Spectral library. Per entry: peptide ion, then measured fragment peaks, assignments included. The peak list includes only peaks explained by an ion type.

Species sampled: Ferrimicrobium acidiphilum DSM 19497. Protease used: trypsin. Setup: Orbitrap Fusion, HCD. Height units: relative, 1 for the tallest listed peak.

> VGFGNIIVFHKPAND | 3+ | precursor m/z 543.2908
mz[157.097]=0.14 b2,
mz[177.102]=0.06 internal-GF-CO,
mz[205.097]=0.05 internal-GF,
mz[266.161]=0.05 internal-HK,
mz[319.139]=0.08 internal-FGN,
mz[376.162]=0.06 internal-GFGN,
mz[398.240]=0.04 internal-GNII,
mz[413.230]=0.04 internal-FHK,
mz[416.178]=0.18 y4,
mz[432.224]=0.05 internal-FGNI,
mz[512.298]=0.08 internal-VFHK,
mz[520.780]=0.07 y9^2,
mz[577.323]=0.06 y10^2,
mz[577.824]=0.06 y10^2 M+1,
mz[588.315]=0.06 b6,
mz[634.343]=0.10 y11^2,
mz[654.343]=0.05 y12-NH3^2,
mz[662.856]=0.45 y12^2,
mz[681.334]=0.19 y6,
mz[684.375]=0.04 b7-NH3,
mz[727.872]=0.04 y13-NH3^2,
mz[736.389]=0.37 y13^2,
mz[736.891]=0.38 y13^2 M+1,
mz[756.389]=0.09 y14-NH3^2,
mz[756.889]=0.10 y14-NH3^2 M+1,
mz[764.901]=0.96 y14^2,
mz[765.402]=1.00 y14^2 M+1,
mz[828.403]=0.30 y7,
mz[927.470]=0.35 y8,
mz[1040.553]=0.33 y9
Certainty: high, 99%

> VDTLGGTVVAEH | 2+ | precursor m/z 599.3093
mz[110.071]=0.11 immonium H,
mz[156.077]=0.07 y1,
mz[187.107]=0.08 a2,
mz[187.144]=0.10 internal-TL-CO,
mz[215.103]=0.16 b2,
mz[215.140]=0.09 internal-TL,
mz[298.140]=0.15 b3-H2O,
mz[316.151]=0.30 b3,
mz[356.157]=0.14 y3,
mz[411.227]=0.07 b4-H2O,
mz[441.743]=0.04 y9^2,
mz[455.226]=0.14 y4,
mz[483.260]=0.09 y10-H2O^2,
mz[492.259]=0.04 y10^2,
mz[540.773]=0.06 y11-H2O^2,
mz[554.294]=0.08 y5,
mz[590.306]=0.38 precursor-H2O^2,
mz[655.341]=0.06 y6,
mz[712.364]=0.22 y7,
mz[751.374]=0.09 y8-H2O,
mz[769.386]=1.00 y8,
mz[882.468]=0.28 y9,
mz[983.522]=0.16 y10,
mz[1098.552]=0.14 y11
Certainty: high, 99%